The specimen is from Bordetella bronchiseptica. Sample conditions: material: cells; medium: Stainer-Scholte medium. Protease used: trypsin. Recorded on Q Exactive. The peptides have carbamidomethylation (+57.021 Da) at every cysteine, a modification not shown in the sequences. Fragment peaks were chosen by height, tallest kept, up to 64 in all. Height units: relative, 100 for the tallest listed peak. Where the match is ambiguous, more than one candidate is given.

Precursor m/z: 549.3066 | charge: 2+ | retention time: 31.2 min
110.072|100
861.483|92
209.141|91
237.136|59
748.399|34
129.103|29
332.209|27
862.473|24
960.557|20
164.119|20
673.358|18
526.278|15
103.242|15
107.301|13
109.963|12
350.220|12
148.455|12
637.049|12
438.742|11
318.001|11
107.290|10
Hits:
* HVIVATGSSAR	90%
Formula: C46H80N16O15
Precursor mass error: -0.2 ppm
Bonds covered: 3 of 10
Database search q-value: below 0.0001
Protein: Dihydrolipoyl dehydrogenase (lpdA_2, A0ABR4RDU7)
Species: Bordetella bronchiseptica
Observed mass: 1096.599 Da
Order taken from the database: V4-R11
Peak labels:
m/z 110.072: immonium H
m/z 209.141: a2
m/z 237.136: b2
m/z 332.209: b3-H2O
m/z 350.220: b3
m/z 748.399: y8
m/z 861.483: y9
m/z 960.557: y10